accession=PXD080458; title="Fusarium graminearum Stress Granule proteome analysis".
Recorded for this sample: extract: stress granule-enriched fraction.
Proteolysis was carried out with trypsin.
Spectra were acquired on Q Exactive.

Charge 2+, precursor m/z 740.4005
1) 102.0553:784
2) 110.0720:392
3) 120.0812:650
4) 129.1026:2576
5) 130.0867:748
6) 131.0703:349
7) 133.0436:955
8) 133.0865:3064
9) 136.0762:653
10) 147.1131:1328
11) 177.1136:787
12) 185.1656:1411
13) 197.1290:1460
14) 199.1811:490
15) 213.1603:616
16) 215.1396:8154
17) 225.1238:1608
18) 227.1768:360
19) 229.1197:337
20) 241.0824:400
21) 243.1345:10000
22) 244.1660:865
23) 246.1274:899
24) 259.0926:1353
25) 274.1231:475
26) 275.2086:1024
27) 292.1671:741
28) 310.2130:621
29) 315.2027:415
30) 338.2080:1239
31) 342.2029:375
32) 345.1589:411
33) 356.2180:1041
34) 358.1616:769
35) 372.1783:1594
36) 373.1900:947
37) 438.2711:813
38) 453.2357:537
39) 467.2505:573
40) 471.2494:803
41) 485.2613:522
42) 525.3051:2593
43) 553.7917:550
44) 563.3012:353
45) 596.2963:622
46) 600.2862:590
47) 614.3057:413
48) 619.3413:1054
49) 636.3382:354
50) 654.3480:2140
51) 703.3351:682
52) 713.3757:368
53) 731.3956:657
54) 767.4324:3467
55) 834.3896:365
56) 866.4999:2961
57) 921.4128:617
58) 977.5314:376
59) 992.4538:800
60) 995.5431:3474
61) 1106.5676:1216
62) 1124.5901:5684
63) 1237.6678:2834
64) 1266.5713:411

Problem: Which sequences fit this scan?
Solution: ELIEEVIESYKK [99%]

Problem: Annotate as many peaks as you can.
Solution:
* 243.1345 = b2
* 215.1396 = a2
* 1124.5901 = y9
* 995.5431 = y8
* 767.4324 = y6
* 866.4999 = y7
* 1237.6678 = y10
* 525.3051 = y4
* 129.1026 = y1-H2O
* 654.3480 = y5
* 225.1238 = b2-H2O
* 372.1783 = int. IEE
* 185.1656 = int. VI-CO
* 259.0926 = int. EE
* 147.1131 = y1
* 338.2080 = b3-H2O
* 1106.5676 = y9-H2O
* 619.3413 = y10++
* 356.2180 = b3
* 275.2086 = y2
* 438.2711 = y3
* 471.2494 = int. IEEV
* 102.0553 = a1
* 358.1616 = int. EEV
* 130.0867 = y1-NH3
* 292.1671 = int. YK
* 731.3956 = prec-H2O++
* 136.0762 = Y immonium
* 596.2963 = b5-H2O
* 213.1603 = int. VI
* 467.2505 = b4-H2O
* 553.7917 = y9-H2O++
* 485.2613 = b4
* 199.1811 = int. LI-CO
* 614.3057 = b5
* 241.0824 = int. EE-H2O
* 977.5314 = y8-H2O
* 342.2029 = int. EVI
* 713.3757 = b6
* 227.1768 = int. LI
* 636.3382 = y5-H2O
* 229.1197 = int. EV